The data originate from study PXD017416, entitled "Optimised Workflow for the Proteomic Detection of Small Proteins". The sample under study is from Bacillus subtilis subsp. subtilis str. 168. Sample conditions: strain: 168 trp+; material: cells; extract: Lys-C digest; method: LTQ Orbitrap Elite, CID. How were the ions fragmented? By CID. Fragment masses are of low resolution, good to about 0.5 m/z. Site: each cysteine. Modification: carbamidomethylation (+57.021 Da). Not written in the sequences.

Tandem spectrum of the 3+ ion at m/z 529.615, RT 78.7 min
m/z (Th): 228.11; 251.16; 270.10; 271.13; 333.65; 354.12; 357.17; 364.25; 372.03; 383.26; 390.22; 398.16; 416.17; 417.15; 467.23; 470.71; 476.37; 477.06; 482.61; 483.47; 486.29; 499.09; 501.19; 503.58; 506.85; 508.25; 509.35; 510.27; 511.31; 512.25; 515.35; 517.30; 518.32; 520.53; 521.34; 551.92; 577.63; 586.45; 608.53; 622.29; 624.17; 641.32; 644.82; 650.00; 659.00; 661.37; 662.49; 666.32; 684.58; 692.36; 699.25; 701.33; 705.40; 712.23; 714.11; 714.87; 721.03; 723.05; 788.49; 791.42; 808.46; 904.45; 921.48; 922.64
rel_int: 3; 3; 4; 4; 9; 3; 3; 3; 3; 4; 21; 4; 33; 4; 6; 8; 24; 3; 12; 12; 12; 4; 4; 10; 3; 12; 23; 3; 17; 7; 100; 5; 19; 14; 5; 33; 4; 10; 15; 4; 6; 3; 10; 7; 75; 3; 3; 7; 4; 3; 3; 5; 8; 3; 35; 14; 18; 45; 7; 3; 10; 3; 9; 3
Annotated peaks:
416.17 y4
666.32 y6 +HI
333.65 y6++
390.22 y7++ +I
551.92 y10++ +HGE
608.53 y11++ +L
659.00 y12++ +T
723.05 y13++ +Q
271.13 b2 +(carb)-VQ
622.29 b5 +TLH
808.46 b7 +GE
921.48 b8 +I
586.45 b10++ +HI
721.03 b13++ +PGD
398.16 y4-H2O
511.31 y5-H2O
714.11 y13-H2O++
467.23 b4-H2O
661.37 b6-H2O
417.15 y4 isotope
922.64 b8 isotope
ID: (carb)-VQTLHGEIHIPGDK (probable, 85%)
Monoisotopic mass: 1585.8213 Da | Intensity explained: 48% | Cleavages seen: 9 of 13 | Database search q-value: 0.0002 | Measured neutral mass: 1585.823 Da | Order not fixed by the main ion series: G6-E7, H9-I10, P11-D13